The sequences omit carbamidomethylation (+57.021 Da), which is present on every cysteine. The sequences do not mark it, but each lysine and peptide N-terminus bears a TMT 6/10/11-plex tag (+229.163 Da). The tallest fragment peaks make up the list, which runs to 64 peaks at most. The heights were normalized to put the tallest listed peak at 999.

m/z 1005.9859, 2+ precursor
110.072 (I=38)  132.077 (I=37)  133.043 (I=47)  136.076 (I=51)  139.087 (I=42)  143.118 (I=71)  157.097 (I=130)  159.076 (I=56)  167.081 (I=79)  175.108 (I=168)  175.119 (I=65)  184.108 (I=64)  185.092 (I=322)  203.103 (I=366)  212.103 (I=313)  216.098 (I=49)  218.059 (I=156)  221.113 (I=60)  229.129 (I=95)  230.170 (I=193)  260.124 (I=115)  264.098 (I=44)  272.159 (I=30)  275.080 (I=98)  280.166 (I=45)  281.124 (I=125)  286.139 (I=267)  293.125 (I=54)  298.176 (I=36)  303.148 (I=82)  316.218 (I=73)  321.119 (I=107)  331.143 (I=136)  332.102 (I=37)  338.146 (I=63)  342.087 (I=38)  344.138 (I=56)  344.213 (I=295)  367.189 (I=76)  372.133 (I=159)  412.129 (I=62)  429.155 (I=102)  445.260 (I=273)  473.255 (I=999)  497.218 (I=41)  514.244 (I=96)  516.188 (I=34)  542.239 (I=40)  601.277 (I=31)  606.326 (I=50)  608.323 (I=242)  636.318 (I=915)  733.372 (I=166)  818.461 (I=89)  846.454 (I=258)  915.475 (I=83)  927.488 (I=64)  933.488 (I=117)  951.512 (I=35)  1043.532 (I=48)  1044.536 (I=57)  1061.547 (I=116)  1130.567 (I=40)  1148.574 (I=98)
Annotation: {"y2": 221.113, "b1": 344.213, "b2": 473.255, "b3": 636.318, "b4": 733.372, "b5": 846.454, "b6": 933.488, "b7": 1061.547, "b8": 1148.574, "y2-18": 203.103, "b6-18": 915.475, "b7-18": 1043.532, "b8-18": 1130.567, "a1": 316.218, "a2": 445.260, "a3": 608.323, "a5": 818.461, "int. SP-28": 157.097, "int. SP-18": 167.081, "int. PN-28": 184.108, "int. SP": 185.092, "int. PN": 212.103, "int. SQ": 216.098, "int. CG": 218.059, "int. GIT": 272.159, "int. NC": 275.080, "int. PLS-18": 280.166, "int. PLS": 298.176, "int. CGI": 331.143, "int. NCG": 332.102, "int. PNC": 372.133, "int. PNCG": 429.155, "int. PNCGI": 542.239, "Imm-C(cam)": 133.043, "Imm-Y": 136.076, "tag ion": 230.170, "b7-18 isotope": 1044.536}
Top hit: NEYPLSQSPNCGITTT (very high)
Modified residues: only the fixed ones
Explained intensity: 76%
Protein: Titin (Ttn, A2ASS6)
Observed mass: 2009.957 Da
Cleavage: one end was not made by the enzyme

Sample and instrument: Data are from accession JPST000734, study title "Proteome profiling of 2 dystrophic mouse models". Biological source: Mus musculus. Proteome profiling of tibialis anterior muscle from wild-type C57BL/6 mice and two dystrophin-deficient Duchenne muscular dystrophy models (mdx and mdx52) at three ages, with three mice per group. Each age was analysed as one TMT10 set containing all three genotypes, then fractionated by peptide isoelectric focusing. Experimental condition: strain: C57BL/6 background; material: tibialis anterior muscle; health: mixed: healthy and Duchenne muscular dystrophy models; time: 16 weeks of age; multiplexed genotypes: wild type, mdx, mdx52 (3 mice each); fraction: IEF fraction 11. Digestion was done with trypsin. Acquisition details: instrument Q Exactive, fragmentation HCD.